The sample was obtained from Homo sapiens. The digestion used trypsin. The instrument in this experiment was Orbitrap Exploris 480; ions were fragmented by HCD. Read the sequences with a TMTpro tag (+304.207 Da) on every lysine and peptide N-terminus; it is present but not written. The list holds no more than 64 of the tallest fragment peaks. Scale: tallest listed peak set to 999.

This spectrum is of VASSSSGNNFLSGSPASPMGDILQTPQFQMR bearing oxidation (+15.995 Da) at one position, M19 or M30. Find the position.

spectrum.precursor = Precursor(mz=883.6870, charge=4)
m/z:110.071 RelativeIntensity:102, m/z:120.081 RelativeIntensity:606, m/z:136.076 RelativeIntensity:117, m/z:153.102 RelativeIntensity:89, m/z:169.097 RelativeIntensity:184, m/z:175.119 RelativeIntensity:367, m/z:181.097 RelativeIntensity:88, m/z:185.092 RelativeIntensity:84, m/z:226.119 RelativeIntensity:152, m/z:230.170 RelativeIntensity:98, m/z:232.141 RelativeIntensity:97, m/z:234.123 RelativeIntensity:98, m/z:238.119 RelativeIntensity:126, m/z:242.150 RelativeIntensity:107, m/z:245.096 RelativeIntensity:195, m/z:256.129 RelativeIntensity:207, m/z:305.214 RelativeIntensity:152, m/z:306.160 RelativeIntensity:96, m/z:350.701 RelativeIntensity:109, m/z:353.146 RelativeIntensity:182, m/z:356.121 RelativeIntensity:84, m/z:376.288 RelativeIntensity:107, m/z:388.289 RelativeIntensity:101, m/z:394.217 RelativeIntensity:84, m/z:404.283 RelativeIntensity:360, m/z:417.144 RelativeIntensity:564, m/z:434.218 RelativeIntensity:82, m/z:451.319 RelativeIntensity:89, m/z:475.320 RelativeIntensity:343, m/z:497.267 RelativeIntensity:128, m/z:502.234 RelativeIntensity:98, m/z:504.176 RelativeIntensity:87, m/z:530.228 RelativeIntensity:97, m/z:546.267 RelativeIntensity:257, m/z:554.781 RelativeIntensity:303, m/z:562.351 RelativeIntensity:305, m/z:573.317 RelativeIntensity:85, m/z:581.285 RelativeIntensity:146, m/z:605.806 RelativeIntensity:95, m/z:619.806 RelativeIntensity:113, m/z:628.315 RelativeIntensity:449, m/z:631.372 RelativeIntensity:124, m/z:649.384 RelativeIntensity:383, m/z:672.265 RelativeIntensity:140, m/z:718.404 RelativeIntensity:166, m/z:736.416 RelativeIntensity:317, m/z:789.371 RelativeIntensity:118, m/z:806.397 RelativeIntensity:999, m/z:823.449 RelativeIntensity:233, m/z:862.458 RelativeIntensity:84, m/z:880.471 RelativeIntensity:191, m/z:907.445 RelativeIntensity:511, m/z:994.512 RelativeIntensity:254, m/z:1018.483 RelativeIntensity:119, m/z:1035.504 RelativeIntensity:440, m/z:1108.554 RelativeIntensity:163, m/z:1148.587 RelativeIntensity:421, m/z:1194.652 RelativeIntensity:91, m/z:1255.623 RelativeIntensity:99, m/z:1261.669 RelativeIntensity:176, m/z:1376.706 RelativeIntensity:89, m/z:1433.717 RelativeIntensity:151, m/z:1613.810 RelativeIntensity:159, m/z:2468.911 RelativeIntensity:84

The observation of y6+ at 806.397, y7+ at 907.445 and y8+ at 1035.504 is consistent with M19 and inconsistent with M30. Result: site M19, VASSSSGNNFLSGSPASPM(ox)GDILQTPQFQMR.

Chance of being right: 99%
Marked peaks: {"immonium F": 120.081, "internal PA": 169.097, "y1+": 175.119, "internal SP": 185.092, "internal PQ": 226.119, "internal SPA-H2O": 238.119, "internal LQ": 242.150, "internal PM(ox)": 245.096, "internal SPA": 256.129, "cleaved tag": 305.214, "y2+": 306.160, "a1+": 376.288, "b1+": 404.283, "internal PM(ox)GD": 417.144, "y3+": 434.218, "b2+": 475.320, "internal PM(ox)GDI": 530.228, "b3+": 562.351, "y4+": 581.285, "b4-H2O+": 631.372, "b4+": 649.384, "b5-H2O+": 718.404, "b5+": 736.416, "y6-NH3+": 789.371, "y6+": 806.397, "b6+": 823.449, "b7-H2O+": 862.458, "b7+": 880.471, "y7+": 907.445, "b8+": 994.512, "y8-NH3+": 1018.483, "y8+": 1035.504, "b9+": 1108.554, "y9+": 1148.587, "b10+": 1255.623, "y10+": 1261.669, "y11+": 1376.706, "y12+": 1433.717, "y14-CH4SO+": 1613.810}